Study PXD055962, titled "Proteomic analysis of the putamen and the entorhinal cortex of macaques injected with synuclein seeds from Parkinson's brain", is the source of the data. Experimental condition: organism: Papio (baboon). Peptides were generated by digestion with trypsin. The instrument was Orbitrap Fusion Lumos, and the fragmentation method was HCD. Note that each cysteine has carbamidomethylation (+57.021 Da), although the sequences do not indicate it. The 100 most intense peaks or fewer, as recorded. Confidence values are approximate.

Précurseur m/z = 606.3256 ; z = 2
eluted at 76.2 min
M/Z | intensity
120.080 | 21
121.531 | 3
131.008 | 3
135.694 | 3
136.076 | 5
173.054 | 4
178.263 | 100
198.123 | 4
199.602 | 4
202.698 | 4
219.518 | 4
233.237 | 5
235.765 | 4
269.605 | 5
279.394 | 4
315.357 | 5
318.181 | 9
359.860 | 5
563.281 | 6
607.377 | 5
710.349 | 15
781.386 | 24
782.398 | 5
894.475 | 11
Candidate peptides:
#1 GIFLAFGPDFK (highly likely)
Molecular formula: C61H86N12O14
Calculated mass: 1210.6386 Da
Mass error: -1.6 ppm
Intensity explained: 33%
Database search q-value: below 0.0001
Observed mass: 1210.637 Da
Order not fixed by the main ion series: G1-F3, G7-K11
Matched peaks: 563.281 is y5, 710.349 is y6, 781.386 is y7, 894.475 is y8, 318.181 is b3, 120.080 is Imm-F